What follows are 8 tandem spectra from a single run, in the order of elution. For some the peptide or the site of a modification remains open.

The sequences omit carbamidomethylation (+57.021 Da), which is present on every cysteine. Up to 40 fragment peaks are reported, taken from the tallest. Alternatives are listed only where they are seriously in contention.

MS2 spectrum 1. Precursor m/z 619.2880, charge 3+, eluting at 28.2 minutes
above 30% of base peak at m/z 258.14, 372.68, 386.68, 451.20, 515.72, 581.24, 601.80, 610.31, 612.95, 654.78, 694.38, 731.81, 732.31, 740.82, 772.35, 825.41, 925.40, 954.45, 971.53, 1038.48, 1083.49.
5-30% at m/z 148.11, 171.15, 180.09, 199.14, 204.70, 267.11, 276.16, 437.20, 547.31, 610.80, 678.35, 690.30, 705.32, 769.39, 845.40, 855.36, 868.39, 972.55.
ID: ERYWHEEMFATVEK picked at isotope +1
Posterior probability: 0.99
Matched intensity: 60%
Assignments: y2-H2O at 258.14; internal-HE at 267.11; y2 at 276.16; b5++ at 386.68; b6++ at 451.20; b7++ at 515.72; y5 at 547.31; b8++ at 581.24; y10++ at 610.80; precursor-H2O+++ at 612.95; b9++ at 654.78; b10++ at 690.30; y6 at 694.38; b11-H2O++ at 731.81; b11-NH3++ at 732.31; b11++ at 740.82; b5 at 772.35; y7 at 825.41; y8 at 954.45; y9 at 1083.49

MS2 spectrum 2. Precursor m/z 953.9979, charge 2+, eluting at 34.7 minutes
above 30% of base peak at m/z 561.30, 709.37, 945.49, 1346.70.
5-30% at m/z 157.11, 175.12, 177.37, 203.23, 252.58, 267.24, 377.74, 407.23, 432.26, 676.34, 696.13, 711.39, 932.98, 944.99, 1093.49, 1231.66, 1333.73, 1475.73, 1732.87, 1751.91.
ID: RQVYEVLTELDQ[+0.9840]GSLR
Posterior probability: 0.90
Matched intensity: 64%
Assignments: y1-H2O at 157.11; y1 at 175.12; y4 at 432.26; y5 at 561.30; b5 at 676.34; precursor-H2O++ at 944.99; precursor-NH3++ at 945.49; b10 at 1231.66; b11 at 1346.70; b12 at 1475.73; b15 at 1732.87

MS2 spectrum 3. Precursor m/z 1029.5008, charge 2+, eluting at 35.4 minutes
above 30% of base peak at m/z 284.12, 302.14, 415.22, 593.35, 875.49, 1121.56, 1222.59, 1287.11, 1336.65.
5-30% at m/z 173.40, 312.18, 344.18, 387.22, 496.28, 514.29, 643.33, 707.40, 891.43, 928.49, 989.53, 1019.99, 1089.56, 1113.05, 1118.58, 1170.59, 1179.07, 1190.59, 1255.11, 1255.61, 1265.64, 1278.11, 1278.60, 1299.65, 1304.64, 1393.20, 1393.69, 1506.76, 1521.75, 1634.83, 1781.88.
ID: GFDHTTVEEIAQAADISPR picked at isotope +1
Posterior probability: 0.60
Competing matches: something unlisted (prob. 0.40)
Assignments: y9 at 928.49; precursor-H2O++ at 1019.99; y11 at 1170.59; y12 at 1299.65

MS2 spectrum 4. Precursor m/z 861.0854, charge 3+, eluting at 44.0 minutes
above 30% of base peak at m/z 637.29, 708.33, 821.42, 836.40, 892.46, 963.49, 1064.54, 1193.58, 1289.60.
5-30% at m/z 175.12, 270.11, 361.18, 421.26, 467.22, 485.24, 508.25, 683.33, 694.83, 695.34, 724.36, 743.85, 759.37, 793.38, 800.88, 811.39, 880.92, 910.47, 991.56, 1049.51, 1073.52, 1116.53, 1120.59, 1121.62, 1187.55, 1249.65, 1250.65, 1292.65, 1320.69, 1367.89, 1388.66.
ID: VSPSNPTGAVYSEVETAAIAEFADR
Posterior probability: 0.99
Matched intensity: 73%; Peptide ends: one end was not made by the enzyme
Assignments: y1 at 175.12; y3 at 361.18; b5-H2O at 467.22; b5 at 485.24; y4 at 508.25; y5 at 637.29; b7 at 683.33; y6 at 708.33; b9-H2O at 793.38; b9 at 811.39; y7 at 821.42; y15++ at 836.40; y8 at 892.46; b10 at 910.47; y9 at 963.49; y10 at 1064.54; b11 at 1073.52; y11 at 1193.58; b13 at 1289.60; y12 at 1292.65; b14 at 1388.66

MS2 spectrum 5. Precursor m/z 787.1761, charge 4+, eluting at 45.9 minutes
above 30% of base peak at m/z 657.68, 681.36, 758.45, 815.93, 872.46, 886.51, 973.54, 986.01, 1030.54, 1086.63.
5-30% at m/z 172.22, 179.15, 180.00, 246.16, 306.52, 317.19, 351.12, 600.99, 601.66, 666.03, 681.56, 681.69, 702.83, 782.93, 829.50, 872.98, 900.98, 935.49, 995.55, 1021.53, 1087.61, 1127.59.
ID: ASGPTKDEVGHDPLLLLGSTALSGASQLLAAR
Posterior probability: 0.90
Matched intensity: 69%; Peptide ends: one end was not made by the enzyme
Assignments: y2 at 246.16; y3 at 317.19; b18+++ at 600.99; b14++ at 702.83; y7 at 758.45; precursor-NH3++++ at 782.93; b16++ at 815.93; y8 at 829.50; b17++ at 872.46; y9 at 886.51; b18++ at 900.98; b19-H2O++ at 935.49; y10 at 973.54; b20-H2O++ at 986.01; b21-H2O++ at 1021.53; b21++ at 1030.54; y11 at 1086.63

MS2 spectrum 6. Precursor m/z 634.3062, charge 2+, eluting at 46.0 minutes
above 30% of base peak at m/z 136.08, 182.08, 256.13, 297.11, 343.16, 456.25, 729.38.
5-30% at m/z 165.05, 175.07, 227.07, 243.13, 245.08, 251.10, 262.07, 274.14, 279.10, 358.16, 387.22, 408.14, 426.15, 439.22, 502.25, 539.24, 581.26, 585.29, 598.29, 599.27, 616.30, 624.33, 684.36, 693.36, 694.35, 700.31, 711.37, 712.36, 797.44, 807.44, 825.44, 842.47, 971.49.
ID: SSVIDNLLEDY
Posterior probability: 0.99
Matched intensity: 81%; Peptide ends: one end was not made by the enzyme
Assignments: immonium Y at 136.08; b2 at 175.07; y1 at 182.08; internal-ED-H2O at 227.07; internal-LE at 243.13; internal-ED at 245.08; b3-H2O at 256.13; b3 at 274.14; y2-H2O at 279.10; y2 at 297.11; internal-IDN at 343.16; internal-LED at 358.16; b4 at 387.22; y3-H2O at 408.14; y3 at 426.15; internal-IDNL at 456.25; b5 at 502.25; y4 at 539.24; b6-H2O at 598.29; b6-NH3 at 599.27; b6 at 616.30; b7-H2O at 711.37; b7-NH3 at 712.36; b7 at 729.38; b8-NH3 at 825.44; b8 at 842.47

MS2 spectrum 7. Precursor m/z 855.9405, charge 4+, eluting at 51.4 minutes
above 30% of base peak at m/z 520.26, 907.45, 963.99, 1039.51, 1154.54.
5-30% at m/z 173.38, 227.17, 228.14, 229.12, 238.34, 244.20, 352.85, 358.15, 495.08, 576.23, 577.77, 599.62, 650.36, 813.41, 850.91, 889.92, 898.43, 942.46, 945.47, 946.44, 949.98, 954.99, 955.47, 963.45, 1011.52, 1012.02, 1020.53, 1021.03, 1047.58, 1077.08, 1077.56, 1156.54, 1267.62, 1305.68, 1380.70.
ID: LNTDEVQYIVQHSGTQLLLIDPEYADIFGK picked at isotope +1
Posterior probability: 0.90
Matched intensity: 81%
Assignments: b2 at 228.14; internal-EV at 229.12; y9++ at 520.26; y10++ at 577.77; y6 at 650.36; y7 at 813.41; b16-H2O++ at 898.43; b16++ at 907.45; y8 at 942.46; b17-H2O++ at 954.99; b17-NH3++ at 955.47; b8 at 963.45; b17++ at 963.99; b18-H2O++ at 1011.52; b18-NH3++ at 1012.02; b18++ at 1020.53; b18++ isotope at 1021.03; y9 at 1039.51; b19++ at 1077.08; y10 at 1154.54; y11 at 1267.62; y12 at 1380.70

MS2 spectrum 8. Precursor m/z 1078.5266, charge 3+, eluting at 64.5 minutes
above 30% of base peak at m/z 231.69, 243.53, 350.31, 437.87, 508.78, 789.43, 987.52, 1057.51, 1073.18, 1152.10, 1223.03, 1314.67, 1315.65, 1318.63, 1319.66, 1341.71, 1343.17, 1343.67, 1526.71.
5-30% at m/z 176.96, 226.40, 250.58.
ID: LTSSCGPEVGRPVFLWEGQQ[+0.9840]NTPLYSGPR
Posterior probability: 0.25
Competing matches: LTSSCGPEVGRPVFLWEGQ[+0.9840]QNTPLYSGPR (prob. 0.20); LTSSCGPEVGRPVFLWEGQQN[+0.9840]TPLYSGPR (prob. 0.15); something unlisted (prob. 0.40)
These differ only in where the modification sits.
Assignments (first sequence): y7 at 789.43; y20++ at 1152.10; y23++ at 1314.67; y12 at 1318.63; y24++ at 1343.17; y24++ isotope at 1343.67

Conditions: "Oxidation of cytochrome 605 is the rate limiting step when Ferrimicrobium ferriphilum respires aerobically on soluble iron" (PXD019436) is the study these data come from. Sample organism: Ferrimicrobium acidiphilum DSM 19497. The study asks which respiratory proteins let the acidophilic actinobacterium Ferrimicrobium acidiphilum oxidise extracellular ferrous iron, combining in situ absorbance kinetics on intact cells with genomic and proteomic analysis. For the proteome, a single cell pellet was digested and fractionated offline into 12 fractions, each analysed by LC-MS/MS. Recorded for this sample: strain: DSM 19497; material: cells. Digestion protease: trypsin. For these measurements the instrument was Orbitrap Fusion and fragmentation was done by HCD.